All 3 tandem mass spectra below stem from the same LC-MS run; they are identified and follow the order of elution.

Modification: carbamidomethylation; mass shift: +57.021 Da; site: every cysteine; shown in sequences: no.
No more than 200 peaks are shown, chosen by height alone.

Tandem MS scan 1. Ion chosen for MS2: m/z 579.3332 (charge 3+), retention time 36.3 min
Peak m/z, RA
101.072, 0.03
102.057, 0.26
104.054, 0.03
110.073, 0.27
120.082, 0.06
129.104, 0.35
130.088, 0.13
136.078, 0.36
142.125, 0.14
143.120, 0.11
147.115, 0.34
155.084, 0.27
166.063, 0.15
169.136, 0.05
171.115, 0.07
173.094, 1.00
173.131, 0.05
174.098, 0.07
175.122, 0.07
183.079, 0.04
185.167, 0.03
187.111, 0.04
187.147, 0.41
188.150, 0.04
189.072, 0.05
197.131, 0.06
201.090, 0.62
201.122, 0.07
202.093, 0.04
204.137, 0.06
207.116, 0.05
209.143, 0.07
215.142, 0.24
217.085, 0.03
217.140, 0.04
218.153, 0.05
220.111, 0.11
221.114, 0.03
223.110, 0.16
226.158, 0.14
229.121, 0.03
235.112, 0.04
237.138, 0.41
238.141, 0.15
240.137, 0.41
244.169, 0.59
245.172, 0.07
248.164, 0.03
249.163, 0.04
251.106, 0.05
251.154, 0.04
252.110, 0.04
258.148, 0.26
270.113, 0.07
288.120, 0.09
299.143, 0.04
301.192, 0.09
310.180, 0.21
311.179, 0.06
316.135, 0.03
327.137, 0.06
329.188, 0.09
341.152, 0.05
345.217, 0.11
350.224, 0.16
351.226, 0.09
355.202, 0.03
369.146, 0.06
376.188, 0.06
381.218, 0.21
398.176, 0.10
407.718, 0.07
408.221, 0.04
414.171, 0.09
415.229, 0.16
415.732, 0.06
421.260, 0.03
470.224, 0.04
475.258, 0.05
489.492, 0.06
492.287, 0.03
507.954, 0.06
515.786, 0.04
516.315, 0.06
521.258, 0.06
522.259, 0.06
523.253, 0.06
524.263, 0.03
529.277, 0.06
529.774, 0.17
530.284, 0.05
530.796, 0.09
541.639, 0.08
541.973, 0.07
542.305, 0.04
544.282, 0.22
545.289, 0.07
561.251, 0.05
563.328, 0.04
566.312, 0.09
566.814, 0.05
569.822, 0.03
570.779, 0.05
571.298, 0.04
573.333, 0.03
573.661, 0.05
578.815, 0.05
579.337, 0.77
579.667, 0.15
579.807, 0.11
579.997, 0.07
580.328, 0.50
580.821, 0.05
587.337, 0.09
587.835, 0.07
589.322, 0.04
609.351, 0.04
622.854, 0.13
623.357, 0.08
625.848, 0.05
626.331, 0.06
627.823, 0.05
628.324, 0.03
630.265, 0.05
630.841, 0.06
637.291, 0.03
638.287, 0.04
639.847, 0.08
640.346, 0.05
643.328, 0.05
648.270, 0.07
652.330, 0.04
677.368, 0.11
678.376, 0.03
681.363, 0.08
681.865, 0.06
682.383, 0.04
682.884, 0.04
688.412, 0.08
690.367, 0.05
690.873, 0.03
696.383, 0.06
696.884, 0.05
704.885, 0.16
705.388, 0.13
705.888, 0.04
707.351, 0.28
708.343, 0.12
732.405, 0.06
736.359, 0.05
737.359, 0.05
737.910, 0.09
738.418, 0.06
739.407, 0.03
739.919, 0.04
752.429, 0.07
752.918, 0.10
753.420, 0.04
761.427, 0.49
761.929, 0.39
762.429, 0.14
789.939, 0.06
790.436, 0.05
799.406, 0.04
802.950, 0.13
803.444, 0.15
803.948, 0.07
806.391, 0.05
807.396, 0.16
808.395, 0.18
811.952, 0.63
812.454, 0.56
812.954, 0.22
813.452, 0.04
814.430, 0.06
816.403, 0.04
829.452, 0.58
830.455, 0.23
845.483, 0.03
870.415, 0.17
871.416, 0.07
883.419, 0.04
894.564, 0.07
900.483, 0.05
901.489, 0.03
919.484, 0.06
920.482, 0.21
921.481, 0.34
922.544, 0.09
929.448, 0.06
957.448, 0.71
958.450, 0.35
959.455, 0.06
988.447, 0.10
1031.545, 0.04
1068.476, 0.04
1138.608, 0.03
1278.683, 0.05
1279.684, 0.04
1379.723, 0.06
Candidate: ITINRPQVHNAFTPK (prob. 0.99)
Annotation: 147.115: y1, 244.169: y2, 345.217: y3, 492.287: y4, 563.328: y5, 677.368: y6, 814.430: y7, 407.718: y7^2, 1138.608: y10, 704.885: y12^2, 761.427: y13^2, 507.954: y13^3, 811.952: y14^2, 541.639: y14^3, 215.142: b2, 587.337: b10^2, 622.854: b11^2, 696.383: b12^2, 129.104: y1-H2O, 130.088: y1-NH3, 226.158: y2-H2O, 475.258: y4-NH3, 752.429: y13-H2O^2, 752.918: y13-NH3^2, 802.950: y14-H2O^2, 803.444: y14-NH3^2, 197.131: b2-H2O, 737.910: b13-H2O^2, 187.147: a2, 573.333: p-H2O^3, 573.661: p-NH3^3, 470.224: internal HNAF, 101.072: imm Q, 110.073: imm H, 120.082: imm F, 188.150: a2 iso1, 245.172: y2 iso1, 408.221: y7^2 iso1, 541.973: y14^3 iso1, 542.305: y14^3 iso2, 587.835: b10^2 iso1, 623.357: b11^2 iso1, 678.376: y6 iso1, 696.884: b12^2 iso1, 705.388: y12^2 iso1, 705.888: y12^2 iso2, 738.418: b13-H2O^2 iso1, 753.420: y13-NH3^2 iso1, 761.929: y13^2 iso1, 762.429: y13^2 iso2, 803.948: y14-NH3^2 iso1, 812.454: y14^2 iso1, 812.954: y14^2 iso2, 813.452: y14^2 iso3
Another precursor seems to contribute: GSLAPGTVVGDGK (2+, m/z 579.32): 204.137: y2, 258.148: b3, 329.188: b4, 376.188: y4, 829.452: y9, 900.483: y10

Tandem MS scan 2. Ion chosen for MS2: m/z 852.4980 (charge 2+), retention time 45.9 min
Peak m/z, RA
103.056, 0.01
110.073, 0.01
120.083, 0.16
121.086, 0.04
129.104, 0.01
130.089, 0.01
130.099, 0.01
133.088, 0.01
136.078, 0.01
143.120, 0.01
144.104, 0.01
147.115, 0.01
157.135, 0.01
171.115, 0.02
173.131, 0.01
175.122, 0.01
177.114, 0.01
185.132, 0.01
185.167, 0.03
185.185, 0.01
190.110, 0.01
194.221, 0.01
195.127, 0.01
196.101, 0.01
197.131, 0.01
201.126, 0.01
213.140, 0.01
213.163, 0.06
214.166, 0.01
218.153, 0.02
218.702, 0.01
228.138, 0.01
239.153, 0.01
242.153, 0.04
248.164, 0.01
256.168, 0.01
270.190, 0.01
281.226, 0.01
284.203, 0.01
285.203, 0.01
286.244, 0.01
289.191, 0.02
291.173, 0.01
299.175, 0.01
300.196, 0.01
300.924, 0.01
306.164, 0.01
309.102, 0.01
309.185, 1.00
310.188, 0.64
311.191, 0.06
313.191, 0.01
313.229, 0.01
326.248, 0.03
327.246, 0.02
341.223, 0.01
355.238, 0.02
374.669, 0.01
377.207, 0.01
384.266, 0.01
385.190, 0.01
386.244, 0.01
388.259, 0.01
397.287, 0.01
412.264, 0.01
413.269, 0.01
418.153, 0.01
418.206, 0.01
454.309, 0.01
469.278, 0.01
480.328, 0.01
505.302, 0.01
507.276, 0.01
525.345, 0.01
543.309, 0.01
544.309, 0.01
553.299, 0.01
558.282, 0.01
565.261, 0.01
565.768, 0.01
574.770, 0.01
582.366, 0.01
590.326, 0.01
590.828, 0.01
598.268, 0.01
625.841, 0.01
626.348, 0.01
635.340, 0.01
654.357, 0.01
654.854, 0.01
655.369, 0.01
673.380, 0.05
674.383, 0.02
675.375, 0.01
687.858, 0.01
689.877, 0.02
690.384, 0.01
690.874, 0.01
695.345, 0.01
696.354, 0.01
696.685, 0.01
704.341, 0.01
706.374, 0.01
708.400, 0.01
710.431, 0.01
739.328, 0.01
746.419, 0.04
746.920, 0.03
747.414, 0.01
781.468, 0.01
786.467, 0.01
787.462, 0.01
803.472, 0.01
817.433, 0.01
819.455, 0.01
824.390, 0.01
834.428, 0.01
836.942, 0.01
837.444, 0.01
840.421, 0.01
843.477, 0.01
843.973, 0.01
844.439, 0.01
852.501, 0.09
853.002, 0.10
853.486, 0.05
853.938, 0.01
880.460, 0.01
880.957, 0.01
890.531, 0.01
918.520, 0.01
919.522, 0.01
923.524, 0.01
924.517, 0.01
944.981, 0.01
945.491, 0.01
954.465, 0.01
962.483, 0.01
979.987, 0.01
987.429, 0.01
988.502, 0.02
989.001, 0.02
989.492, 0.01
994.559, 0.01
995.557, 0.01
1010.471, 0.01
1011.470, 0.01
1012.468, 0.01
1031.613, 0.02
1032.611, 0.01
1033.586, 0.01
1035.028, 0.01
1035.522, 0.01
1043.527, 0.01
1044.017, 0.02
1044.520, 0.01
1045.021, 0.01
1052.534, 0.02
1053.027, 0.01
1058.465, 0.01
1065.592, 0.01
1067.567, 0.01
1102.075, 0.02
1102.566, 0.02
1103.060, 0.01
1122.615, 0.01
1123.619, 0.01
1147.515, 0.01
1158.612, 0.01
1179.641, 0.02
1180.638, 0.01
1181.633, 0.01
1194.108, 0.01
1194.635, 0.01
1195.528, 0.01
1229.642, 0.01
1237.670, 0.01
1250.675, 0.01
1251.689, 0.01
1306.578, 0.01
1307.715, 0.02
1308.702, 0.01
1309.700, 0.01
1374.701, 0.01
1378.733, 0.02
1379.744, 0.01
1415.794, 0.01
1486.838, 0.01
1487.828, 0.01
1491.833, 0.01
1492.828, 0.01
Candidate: VIIAGAGGAAHLPGMVAAK (prob. 0.99)
Annotation: 147.115: y1, 218.153: y2, 289.191: y3, 388.259: y4, 673.380: y7, 786.467: y8, 923.524: y9, 994.559: y10, 1065.592: y11, 1122.615: y12, 1179.641: y13, 590.326: y13^2, 1250.675: y14, 625.841: y14^2, 1307.715: y15, 654.357: y15^2, 1378.733: y16, 689.877: y16^2, 1491.833: y17, 746.419: y17^2, 213.163: b2, 326.248: b3, 397.287: b4, 454.309: b5, 525.345: b6, 582.366: b7, 710.431: b9, 781.468: b10, 918.520: b11, 1031.613: b12, 1415.794: b16, 708.400: b16^2, 1486.838: b17, 129.104: y1-H2O, 130.089: y1-NH3, 201.126: y2-NH3, 553.299: y12-NH3^2, 185.167: a2, 890.531: a11, 852.501: p^2, 242.153: internal IAG, 313.191: internal IAGA, 355.238: internal IIAG, 110.073: imm H, 214.166: b2 iso1, 590.828: y13^2 iso1, 626.348: y14^2 iso1, 654.854: y15^2 iso1, 674.383: y7 iso1, 690.384: y16^2 iso1, 746.920: y17^2 iso1, 853.002: p^2 iso1, 919.522: b11 iso1, 995.557: y10 iso1, 1032.611: b12 iso1, 1123.619: y12 iso1, 1180.638: y13 iso1, 1181.633: y13 iso2, 1251.689: y14 iso1, 1379.744: y16 iso1, 1492.828: y17 iso1

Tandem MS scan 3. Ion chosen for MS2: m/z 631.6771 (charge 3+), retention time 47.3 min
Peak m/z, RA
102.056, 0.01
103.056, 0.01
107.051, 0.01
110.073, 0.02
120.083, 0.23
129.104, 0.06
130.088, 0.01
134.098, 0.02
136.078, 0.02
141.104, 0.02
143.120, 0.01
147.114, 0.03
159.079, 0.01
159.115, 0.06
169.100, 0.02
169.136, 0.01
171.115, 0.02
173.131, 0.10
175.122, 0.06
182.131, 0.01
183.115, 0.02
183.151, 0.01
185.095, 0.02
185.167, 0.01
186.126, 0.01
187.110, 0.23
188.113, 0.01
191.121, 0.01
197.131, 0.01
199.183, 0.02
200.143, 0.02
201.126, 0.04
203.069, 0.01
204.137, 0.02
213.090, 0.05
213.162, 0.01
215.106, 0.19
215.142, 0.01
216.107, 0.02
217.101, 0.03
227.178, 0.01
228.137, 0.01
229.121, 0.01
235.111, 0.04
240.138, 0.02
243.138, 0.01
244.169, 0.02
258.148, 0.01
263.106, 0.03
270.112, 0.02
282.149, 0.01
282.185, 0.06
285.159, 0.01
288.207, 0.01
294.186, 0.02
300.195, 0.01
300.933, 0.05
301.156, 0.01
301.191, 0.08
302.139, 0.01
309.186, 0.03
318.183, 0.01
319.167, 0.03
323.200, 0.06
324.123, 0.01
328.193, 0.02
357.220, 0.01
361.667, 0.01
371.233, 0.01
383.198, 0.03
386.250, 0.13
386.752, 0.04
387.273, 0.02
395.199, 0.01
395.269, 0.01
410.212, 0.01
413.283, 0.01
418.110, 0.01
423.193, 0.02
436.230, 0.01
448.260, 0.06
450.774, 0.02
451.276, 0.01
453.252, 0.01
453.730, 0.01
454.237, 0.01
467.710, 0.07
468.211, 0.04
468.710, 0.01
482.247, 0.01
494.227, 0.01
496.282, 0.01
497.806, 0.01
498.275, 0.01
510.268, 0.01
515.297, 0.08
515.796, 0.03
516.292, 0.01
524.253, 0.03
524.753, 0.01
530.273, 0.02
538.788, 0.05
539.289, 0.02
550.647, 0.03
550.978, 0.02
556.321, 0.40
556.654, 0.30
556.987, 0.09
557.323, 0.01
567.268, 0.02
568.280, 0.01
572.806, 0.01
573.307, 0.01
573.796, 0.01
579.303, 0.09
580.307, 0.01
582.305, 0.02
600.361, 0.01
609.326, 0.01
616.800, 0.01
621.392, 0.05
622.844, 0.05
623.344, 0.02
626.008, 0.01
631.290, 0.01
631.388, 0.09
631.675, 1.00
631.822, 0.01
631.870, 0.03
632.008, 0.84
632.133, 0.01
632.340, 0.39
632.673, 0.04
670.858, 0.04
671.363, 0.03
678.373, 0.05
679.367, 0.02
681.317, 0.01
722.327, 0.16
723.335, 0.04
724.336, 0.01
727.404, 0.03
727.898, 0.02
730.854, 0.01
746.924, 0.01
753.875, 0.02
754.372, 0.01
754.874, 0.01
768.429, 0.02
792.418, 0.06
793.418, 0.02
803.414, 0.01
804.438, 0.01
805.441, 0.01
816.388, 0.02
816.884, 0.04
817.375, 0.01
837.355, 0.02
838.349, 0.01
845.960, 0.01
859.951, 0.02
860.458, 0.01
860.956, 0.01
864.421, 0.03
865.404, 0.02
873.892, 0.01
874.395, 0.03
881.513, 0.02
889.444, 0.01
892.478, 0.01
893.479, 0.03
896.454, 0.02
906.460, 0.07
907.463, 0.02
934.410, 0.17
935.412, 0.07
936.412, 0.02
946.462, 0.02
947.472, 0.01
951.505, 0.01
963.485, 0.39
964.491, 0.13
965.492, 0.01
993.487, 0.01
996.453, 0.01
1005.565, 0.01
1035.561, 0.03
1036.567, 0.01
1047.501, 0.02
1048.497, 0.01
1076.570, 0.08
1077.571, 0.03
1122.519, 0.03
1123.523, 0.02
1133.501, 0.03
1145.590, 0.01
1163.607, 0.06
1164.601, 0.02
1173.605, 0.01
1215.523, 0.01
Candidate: [-17.0265]-QDPVIGRDEEIRDVIR (prob. 0.90)
Annotation: 175.122: y1, 288.207: y2, 387.273: y3, 386.250: y6^2, 450.774: y7^2, 515.297: y8^2, 572.806: y9^2, 679.367: y11^2, 556.321: y14^3, 324.123: b3, 423.193: b4, 864.421: b8, 993.487: b9, 1122.519: b10, 753.875: b13^2, 803.414: b14^2, 859.951: b15^2, 670.858: y11-NH3^2, 727.404: y12-NH3^2, 395.199: a4, 626.008: p-NH3^3, 631.675: p^3, 102.056: imm E, 386.752: y6^2 iso1, 451.276: y7^2 iso1, 515.796: y8^2 iso1, 556.654: y14^3 iso1, 556.987: y14^3 iso2, 557.323: y14^3 iso3, 573.307: y9^2 iso1, 632.008: p^3 iso1, 632.340: p^3 iso2, 632.673: p^3 iso3, 671.363: y11-NH3^2 iso1, 754.372: b13^2 iso1, 754.874: b13^2 iso2, 860.458: b15^2 iso1, 860.956: b15^2 iso2, 1123.523: b10 iso1
Another precursor seems to contribute: VSIGNNVMFGPK (2+, m/z 631.84): 147.114: y1, 187.110: b2, 244.169: y2, 300.195: b3, 301.191: y3, 357.220: b4, 448.260: y4, 579.303: y5, 678.373: y6, 792.418: y7, 906.460: y8, 963.485: y9, 1076.570: y10, 1163.607: y11

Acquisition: Protease: trypsin. These are HCD spectra acquired on Q Exactive HF-X.